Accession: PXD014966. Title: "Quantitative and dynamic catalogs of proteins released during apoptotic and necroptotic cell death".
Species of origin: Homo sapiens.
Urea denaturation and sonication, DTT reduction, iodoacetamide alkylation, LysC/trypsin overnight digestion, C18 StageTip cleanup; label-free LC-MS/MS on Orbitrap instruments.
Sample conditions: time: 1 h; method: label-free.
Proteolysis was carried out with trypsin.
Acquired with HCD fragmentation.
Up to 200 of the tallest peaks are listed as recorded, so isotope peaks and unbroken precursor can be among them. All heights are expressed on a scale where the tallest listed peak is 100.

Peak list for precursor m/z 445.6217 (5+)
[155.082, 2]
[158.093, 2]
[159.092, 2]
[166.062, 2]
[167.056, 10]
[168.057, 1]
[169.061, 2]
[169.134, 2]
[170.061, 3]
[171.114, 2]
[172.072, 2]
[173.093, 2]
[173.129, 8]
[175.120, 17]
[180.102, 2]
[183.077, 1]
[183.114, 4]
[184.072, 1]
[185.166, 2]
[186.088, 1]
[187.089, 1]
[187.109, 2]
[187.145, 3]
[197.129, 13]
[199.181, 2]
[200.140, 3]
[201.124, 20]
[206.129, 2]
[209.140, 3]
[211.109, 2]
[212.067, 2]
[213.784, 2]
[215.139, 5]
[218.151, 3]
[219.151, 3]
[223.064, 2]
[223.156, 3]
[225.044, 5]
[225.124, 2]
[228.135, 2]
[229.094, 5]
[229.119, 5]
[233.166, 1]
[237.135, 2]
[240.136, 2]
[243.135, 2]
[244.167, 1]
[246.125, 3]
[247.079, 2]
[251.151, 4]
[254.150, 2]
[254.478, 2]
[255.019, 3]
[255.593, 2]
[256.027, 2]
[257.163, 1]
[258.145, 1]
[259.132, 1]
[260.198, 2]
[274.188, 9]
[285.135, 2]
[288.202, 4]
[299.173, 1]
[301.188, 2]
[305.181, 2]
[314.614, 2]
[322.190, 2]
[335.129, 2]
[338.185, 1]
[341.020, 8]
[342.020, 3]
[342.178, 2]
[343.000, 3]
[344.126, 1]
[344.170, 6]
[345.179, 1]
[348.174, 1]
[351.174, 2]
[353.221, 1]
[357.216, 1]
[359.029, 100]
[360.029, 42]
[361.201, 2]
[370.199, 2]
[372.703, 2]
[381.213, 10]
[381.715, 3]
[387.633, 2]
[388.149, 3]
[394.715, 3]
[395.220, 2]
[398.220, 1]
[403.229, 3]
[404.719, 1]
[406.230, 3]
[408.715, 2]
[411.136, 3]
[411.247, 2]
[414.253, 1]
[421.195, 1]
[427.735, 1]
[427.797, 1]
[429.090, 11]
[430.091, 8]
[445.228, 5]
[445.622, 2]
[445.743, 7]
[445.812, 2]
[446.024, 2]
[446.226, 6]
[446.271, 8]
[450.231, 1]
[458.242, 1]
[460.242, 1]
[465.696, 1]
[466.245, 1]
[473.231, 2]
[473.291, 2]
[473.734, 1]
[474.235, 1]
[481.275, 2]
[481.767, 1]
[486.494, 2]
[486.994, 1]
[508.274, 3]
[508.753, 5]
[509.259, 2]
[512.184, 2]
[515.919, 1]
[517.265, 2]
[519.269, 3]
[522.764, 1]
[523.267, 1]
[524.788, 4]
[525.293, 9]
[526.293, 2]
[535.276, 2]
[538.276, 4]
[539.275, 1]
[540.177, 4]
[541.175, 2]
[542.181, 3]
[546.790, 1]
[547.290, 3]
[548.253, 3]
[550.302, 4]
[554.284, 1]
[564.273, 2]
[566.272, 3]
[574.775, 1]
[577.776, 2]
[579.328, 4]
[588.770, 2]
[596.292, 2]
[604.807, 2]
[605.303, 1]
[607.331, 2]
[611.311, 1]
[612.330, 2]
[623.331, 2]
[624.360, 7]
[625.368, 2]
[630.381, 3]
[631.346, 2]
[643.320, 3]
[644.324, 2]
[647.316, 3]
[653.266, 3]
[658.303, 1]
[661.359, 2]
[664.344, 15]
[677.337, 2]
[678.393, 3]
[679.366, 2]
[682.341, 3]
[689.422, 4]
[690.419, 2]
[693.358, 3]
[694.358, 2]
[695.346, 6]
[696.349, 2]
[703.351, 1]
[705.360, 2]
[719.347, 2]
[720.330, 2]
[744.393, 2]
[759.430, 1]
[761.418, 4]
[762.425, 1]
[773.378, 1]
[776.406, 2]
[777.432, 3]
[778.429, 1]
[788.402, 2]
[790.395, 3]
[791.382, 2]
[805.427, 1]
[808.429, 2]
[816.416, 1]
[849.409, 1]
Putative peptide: (pyro)-QGIFHIHEAC(cam)SSIHVNHVR
Chance of being right: 0.99
Elemental formula: C97H146N32O27S
Calculated monoisotopic mass: 2223.0756 Da
Error: -1.6 ppm
Bonds covered: 14 of 18
Source protein: Isoform 4 of Acyl-coenzyme A thioesterase 9, mitochondrial (ACOT9, Q9Y305-4)
Residues: 32-50
Labelled peaks:
y1+	175.120
y6++	381.213
y4+	525.293
y2+	274.188
y5+	624.360
b9++	508.753
y6+	761.418
a5+	538.276
y9++	524.788
b5+	566.272
y6++ 13C	381.715
b8++	473.231
a3+	254.150
y5-NH3+	607.331
y3+	411.247
y4+ 13C	526.293
y1-NH3+	158.093
y10++	604.807
y5+ 13C	625.368
y8++	481.275
precursor^5	445.622
y10-NH3++	596.292
y3++	206.129
b2+	169.061
b7++	408.715
y6-NH3++	372.703
y6-NH3+	744.393
b10++	588.770
b9++ 13C	509.259
y6+++	254.478
y13+++	515.919
y13++	773.378
b8++ 13C2	474.235
y10++ 13C	605.303
b8++ 13C	473.734
y6+ 13C	762.425
y2-NH3+	257.163
a5+ 13C	539.275
b7+	816.416